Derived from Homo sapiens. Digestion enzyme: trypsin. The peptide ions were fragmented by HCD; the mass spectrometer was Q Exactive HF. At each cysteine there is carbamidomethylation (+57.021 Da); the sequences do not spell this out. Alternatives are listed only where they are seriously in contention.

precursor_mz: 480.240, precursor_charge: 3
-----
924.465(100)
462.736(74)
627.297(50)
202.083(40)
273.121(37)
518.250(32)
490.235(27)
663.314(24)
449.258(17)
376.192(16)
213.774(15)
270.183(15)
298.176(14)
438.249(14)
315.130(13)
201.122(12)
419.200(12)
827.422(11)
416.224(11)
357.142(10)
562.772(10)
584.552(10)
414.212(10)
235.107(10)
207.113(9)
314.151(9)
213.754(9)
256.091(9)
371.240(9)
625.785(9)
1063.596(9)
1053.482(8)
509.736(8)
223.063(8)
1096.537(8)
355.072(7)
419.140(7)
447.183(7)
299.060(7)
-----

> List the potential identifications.
ISNAEPK(lac)HNSNR
Probability correct: 90%

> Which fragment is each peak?
201.122 b2; 202.083 int SN; 270.183 int PK(lac)-CO; 273.121 int SNA; 298.176 int PK(lac); 314.151 y5 2+; 315.130 int NAE; 376.192 y3; 414.212 y6 2+; 462.736 y7 2+; 490.235 y4; 518.250 y8-H2O 2+; 562.772 y9 2+; 627.297 y5; 663.314 y11 2+; 827.422 y6; 924.465 y7

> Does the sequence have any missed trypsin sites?
No site was missed.

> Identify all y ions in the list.
y3, y4, y5, y6, y7, y9 and y11.

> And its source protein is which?
TAR DNA-binding protein 43 (TARDBP, Q13148), residues 257 to 268.